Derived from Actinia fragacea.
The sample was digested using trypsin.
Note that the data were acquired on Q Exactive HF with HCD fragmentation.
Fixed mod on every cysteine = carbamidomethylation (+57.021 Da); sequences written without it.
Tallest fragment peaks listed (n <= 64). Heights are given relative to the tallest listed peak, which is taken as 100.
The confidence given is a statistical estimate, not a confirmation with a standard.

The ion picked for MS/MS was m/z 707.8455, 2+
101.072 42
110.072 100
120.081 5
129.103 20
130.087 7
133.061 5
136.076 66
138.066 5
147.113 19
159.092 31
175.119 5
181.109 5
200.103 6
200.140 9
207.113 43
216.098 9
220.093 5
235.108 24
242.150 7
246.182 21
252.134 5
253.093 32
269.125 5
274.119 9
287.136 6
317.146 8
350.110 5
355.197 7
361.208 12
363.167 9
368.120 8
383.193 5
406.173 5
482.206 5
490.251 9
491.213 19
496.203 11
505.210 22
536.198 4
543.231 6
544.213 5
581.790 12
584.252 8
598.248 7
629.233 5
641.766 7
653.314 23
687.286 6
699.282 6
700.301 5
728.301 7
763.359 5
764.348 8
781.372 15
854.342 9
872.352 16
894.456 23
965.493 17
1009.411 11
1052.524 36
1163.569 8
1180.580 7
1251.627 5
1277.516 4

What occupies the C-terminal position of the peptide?
Lysine (K)

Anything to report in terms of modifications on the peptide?
Negative.

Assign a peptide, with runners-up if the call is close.
YAQSALQYEDVK
How sure: 99%

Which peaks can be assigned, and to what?
101.072: imm(Q)
129.103: y1-H2O
130.087: y1-NH3
136.076: imm(Y)
147.113: y1
200.103: int AQ
207.113: a2
216.098: int QS
235.108: b2
242.150: int LQ
246.182: y2
269.125: int AQS-H2O
287.136: int AQS
361.208: y3
363.167: b3
490.251: y4
536.198: int QYED
581.790: y10-H2O(2+)
653.314: y5
763.359: y6-H2O
764.348: y6-NH3
781.372: y6
894.456: y7
965.493: y8
1052.524: y9
1163.569: y10-NH3
1180.580: y10
1251.627: y11

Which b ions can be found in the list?
b2 and b3.

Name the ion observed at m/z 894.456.
Identity of m/z 894.456: y7 - the last 7 residues (LQYEDVK), charge 1+.

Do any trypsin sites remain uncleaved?
No.